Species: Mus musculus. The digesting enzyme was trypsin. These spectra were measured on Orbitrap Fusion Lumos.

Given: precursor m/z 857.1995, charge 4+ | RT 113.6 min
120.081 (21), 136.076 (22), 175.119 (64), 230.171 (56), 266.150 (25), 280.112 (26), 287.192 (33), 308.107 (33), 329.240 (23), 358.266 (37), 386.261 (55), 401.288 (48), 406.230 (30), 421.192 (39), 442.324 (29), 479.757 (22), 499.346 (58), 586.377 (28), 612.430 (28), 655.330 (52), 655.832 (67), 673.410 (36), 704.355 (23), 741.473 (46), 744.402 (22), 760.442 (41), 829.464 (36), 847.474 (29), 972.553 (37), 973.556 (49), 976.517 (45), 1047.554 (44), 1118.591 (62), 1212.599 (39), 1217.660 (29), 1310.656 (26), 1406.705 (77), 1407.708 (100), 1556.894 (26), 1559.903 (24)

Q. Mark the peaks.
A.
120.081,imm(F)
175.119,y1+
230.171,cleaved tag
280.112,int C(cam)F-CO
308.107,int C(cam)F
329.240,b1+
421.192,int C(cam)FL
442.324,b2+
586.377,b4+
655.330,y12++
655.832,y12++ 13C
673.410,b5+
744.402,y7+
760.442,b6+
829.464,b7-H2O+
847.474,b7+
976.517,b8+
1047.554,b9+
1118.591,b10+
1212.599,y11+
1217.660,b11+
1406.705,y13+
1407.708,y13+ 13C

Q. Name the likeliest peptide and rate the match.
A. (tmt)-VLSGSSSEAAVPSVC(cam)FLVPPPNQEAQEAVAR (high)